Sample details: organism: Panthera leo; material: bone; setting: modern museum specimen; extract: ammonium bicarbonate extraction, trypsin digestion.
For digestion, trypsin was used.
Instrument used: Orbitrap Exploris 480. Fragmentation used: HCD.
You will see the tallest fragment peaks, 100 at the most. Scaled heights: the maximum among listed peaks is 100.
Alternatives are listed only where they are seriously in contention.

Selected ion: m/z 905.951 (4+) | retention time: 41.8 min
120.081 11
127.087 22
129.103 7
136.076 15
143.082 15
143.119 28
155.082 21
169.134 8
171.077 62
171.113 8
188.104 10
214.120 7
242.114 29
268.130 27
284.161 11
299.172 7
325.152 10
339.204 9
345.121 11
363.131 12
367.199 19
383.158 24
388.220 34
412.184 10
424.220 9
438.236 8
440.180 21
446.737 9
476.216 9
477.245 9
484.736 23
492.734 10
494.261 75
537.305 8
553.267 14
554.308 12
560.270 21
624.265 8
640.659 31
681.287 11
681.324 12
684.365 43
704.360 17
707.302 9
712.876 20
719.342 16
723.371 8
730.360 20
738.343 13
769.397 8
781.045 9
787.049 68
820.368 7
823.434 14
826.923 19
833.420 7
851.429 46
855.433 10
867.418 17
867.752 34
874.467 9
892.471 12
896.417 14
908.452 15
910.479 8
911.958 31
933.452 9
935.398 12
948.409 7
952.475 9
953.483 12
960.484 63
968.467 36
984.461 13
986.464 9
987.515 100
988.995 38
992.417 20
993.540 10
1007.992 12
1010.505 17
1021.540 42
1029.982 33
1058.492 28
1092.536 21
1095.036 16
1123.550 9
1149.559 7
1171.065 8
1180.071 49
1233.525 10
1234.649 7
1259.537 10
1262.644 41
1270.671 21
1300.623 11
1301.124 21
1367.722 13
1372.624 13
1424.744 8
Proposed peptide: no confident match